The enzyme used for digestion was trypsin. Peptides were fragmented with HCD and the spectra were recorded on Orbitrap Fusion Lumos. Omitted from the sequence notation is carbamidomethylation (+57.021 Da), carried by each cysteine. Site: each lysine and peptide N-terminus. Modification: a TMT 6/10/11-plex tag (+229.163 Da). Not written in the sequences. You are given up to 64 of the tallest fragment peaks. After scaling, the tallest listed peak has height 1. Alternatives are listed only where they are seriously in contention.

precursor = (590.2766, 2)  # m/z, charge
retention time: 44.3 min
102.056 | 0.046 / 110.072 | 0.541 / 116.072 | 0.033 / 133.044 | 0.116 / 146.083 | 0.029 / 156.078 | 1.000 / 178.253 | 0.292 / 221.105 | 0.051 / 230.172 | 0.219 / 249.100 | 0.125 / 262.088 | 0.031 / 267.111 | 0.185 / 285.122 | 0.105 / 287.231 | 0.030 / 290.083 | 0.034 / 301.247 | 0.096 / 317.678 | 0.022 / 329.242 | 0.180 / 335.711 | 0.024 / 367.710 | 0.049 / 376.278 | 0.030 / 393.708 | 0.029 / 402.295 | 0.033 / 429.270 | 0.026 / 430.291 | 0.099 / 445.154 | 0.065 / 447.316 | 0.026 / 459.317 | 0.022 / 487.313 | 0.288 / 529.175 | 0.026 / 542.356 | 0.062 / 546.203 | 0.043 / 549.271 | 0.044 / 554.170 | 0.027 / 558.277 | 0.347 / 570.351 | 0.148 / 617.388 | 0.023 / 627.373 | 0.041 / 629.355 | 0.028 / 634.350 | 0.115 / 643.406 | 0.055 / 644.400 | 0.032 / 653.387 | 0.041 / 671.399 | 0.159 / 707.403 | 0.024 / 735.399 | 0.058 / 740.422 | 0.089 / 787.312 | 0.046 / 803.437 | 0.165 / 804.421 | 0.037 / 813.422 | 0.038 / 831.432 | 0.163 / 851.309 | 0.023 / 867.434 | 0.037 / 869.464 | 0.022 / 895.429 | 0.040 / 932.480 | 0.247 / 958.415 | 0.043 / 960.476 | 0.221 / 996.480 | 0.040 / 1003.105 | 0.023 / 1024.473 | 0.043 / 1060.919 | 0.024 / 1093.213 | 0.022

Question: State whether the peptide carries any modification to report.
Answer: Yes, it bears oxidation on M4.

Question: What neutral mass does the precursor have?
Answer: Applying (m/z − 1.00728) × 2 yields 1178.539 Da.

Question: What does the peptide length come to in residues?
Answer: Number of residues: 8.

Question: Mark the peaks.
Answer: 102.056 [imm(E)]; 110.072 [imm(H)]; 133.044 [imm(C(cam))]; 156.078 [y1]; 230.172 [whole tag]; 262.088 [int. TC]; 267.111 [y2-H2O]; 285.122 [y2]; 290.083 [int. CE]; 301.247 [a1]; 329.242 [b1]; 402.295 [a2]; 430.291 [b2]; 445.154 [y3]; 459.317 [a3]; 487.313 [b3]; 546.203 [y4]; 558.277 [parent-CH4SO^2]; 570.351 [b4-CH4SO]; 634.350 [b4]; 671.399 [b5-CH4SO]; 707.403 [a5]; 735.399 [b5]; 787.312 [y7-CH4SO]; 831.432 [b6-CH4SO]; 851.309 [y7]; 867.434 [a6]; 895.429 [b6]; 960.476 [b7-CH4SO]; 996.480 [a7]; 1024.473 [b7]

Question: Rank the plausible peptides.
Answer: {"VTGM(ox)TCEH": "99%"}

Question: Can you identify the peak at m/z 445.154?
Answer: Ion: y3. m/z: 445.154. Corresponds to the last 3 residues (CEH), charge 1+.

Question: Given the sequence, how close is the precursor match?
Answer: The m/z should be 590.2704 in theory, so the error is +10.5 ppm.